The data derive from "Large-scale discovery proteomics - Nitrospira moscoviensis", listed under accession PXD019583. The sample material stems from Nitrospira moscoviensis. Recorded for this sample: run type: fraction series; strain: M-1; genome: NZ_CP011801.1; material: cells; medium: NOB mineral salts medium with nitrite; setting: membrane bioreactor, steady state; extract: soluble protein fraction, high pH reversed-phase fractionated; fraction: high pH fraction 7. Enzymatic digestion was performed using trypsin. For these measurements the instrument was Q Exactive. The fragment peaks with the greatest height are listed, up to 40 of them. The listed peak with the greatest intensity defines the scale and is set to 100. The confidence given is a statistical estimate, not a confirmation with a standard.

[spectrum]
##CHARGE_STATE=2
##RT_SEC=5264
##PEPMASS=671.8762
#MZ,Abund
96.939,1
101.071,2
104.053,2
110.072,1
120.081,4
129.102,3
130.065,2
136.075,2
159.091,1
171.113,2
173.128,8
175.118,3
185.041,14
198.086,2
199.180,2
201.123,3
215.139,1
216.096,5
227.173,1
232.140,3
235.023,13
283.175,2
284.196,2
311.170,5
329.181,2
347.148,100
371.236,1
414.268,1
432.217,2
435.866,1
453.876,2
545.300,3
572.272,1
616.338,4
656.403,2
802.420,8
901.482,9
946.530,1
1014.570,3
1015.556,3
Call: GASLIVWAIAEGR (almost certain)
Mods: none | Elemental formula: C61H99N17O17 | Calculated mass: 1341.7405 Da | Error: -2.0 ppm | Intensity explained: 23% | Bonds covered: 9 of 12 | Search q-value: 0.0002 | Residues the ladder does not order: G1-S3, A10-E11
Peak labels: y8+ 901.482; y7+ 802.420; b3+ 216.096; b4-H2O+ 311.170; y6+ 616.338; y9+ 1014.570; y2+ 232.140; y1+ 175.118; y5+ 545.300; b4+ 329.181; a2+ 101.071; y4+ 432.217; b3-H2O+ 198.086; imm W 159.091